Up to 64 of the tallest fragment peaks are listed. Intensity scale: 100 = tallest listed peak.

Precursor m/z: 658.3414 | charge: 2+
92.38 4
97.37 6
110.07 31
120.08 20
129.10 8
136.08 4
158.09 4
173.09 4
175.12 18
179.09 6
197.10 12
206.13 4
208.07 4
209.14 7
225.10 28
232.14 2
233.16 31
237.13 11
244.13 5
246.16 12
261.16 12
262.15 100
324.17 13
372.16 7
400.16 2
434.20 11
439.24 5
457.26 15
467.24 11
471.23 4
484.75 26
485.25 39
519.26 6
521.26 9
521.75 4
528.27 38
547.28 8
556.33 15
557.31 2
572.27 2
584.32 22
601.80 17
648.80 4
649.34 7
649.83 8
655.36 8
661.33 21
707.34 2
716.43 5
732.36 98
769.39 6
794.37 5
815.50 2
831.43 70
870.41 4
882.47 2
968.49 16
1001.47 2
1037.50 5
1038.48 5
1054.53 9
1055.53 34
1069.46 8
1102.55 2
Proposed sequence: LFSHVANLGDSR (0.99)
Elemental formula: C57H90N18O18; Calculated monoisotopic mass: 1314.6680 Da; Bonds covered: 10 of 11; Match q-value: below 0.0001; Protein: O-acetylhomoserine sulfhydrolase (Pden_1933, A1B3D2); Protein positions: 363-374; Species: Paracoccus denitrificans; Precursor neutral mass: 1314.668 Da; Order taken from the database: G9-D10
Fragment assignments:
110.07,imm H
120.08,imm F
158.09,y(1)-NH3
175.12,y(1)
197.10,int(SH-CO)
209.14,int(HV-CO)
225.10,int(SH)
233.16,a(2)
237.13,int(HV)
261.16,b(2)
262.15,y(2)
324.17,int(SHV)
434.20,y(4)
457.26,a(4)
467.24,b(4)-H2O
484.75,y(9)(2+)
485.25,b(4)
519.26,b(10)-NH3(2+)
528.27,y(10)(2+)
547.28,y(5)
556.33,a(5)
584.32,b(5)
601.80,y(11)(2+)
649.34,p-H2O(2+)
649.83,p-NH3(2+)
655.36,b(6)
661.33,y(6)
732.36,y(7)
831.43,y(8)
968.49,y(9)
1037.50,b(10)-NH3
1054.53,b(10)
1055.53,y(10)

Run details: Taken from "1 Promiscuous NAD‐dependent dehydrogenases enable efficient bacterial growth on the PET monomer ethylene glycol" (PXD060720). The sample was prepared from Paracoccus denitrificans SD1. Experimental condition: material: cells. The digest was prepared with trypsin. MS2 spectra: HCD, acquired on Orbitrap Exploris 480.